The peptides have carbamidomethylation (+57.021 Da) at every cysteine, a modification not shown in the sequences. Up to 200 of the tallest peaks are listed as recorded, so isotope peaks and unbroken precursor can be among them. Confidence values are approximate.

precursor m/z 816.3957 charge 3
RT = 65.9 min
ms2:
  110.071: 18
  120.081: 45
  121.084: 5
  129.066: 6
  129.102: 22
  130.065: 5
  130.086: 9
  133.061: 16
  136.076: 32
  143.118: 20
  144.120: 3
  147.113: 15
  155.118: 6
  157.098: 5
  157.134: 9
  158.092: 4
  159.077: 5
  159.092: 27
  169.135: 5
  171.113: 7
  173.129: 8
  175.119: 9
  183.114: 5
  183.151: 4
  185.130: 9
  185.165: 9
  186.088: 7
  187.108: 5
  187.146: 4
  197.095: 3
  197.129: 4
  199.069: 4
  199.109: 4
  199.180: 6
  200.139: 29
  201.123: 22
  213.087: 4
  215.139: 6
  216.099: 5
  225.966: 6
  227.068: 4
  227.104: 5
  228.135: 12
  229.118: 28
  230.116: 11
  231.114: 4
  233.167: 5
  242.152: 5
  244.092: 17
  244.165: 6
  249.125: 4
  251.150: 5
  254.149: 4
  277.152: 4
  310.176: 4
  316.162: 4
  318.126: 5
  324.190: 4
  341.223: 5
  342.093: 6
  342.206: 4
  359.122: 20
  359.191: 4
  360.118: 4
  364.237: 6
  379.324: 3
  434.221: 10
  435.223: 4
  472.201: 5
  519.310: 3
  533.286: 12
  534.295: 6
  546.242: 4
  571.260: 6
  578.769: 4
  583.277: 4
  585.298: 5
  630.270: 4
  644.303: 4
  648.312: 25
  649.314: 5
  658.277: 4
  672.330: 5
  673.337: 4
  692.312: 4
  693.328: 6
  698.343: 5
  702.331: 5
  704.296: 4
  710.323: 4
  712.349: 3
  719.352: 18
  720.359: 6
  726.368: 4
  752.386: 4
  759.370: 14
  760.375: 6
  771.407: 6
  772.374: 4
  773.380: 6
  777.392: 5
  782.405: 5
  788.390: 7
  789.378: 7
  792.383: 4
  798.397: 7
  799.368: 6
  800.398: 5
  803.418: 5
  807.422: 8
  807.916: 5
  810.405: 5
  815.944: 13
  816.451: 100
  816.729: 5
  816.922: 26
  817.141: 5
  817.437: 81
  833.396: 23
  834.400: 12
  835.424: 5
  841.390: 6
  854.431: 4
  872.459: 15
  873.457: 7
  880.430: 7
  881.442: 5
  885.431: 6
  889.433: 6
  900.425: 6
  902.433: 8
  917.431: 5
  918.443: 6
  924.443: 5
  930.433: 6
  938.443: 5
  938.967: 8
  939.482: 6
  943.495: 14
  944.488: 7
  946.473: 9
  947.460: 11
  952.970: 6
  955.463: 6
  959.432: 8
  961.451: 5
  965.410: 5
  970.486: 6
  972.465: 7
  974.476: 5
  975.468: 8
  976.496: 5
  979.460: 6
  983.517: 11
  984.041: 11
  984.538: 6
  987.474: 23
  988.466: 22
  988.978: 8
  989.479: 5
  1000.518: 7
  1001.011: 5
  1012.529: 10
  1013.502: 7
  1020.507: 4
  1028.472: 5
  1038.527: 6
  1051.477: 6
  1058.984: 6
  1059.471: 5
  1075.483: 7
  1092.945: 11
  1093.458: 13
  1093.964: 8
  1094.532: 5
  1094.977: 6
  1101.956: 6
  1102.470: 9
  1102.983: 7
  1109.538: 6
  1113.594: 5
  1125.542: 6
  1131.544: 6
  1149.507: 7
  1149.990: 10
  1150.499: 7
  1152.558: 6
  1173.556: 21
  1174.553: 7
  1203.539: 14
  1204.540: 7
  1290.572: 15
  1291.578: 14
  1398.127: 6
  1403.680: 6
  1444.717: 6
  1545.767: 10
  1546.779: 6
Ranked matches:
- DQDLTDTITGTLWN(deam)LSSHDSVK (90%)
Modifications: deamidation on N14 | Elemental formula: C104H163N27O41 | Precursor error: +6.2 ppm | Neutral mass: 2446.165 Da | Residues whose order the peaks leave open: D1-Q2, T5-D6, T7-I8, G10-L12, H18-V21
Fragment annotation: 110.071 [imm H] | 129.102 [y1-H2O] | 130.086 [y1-NH3] | 147.113 [y1] | 159.092 [imm W] | 216.099 [a2] | 227.068 [b2-NH3] | 244.092 [b2] | 342.093 [b3-NH3] | 359.122 [b3] | 472.201 [b4] | 578.769 [y10-NH3^2] | 585.298 [y5] | 672.330 [y6] | 759.370 [y7] | 760.375 [y7+i] | 773.380 [y14^2] | 854.431 [y8-H2O] | 872.459 [y8] | 873.457 [y8+i] | 880.430 [y16^2] | 979.460 [y18-H2O^2] | 987.474 [y9] | 1173.556 [y10] | 1174.553 [y10+i] | 1444.717 [y13] | 1545.767 [y14] | 1546.779 [y14+i]

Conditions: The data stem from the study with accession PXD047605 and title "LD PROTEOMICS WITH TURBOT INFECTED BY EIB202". In terms of species, the sample is from Scophthalmus maximus. Recorded for this sample: material: liver lipid droplets; time: 48 hours post-injection; treatment: PBS injection (control). enzyme=trypsin. MS/MS on Q Exactive HF, fragmentation by HCD.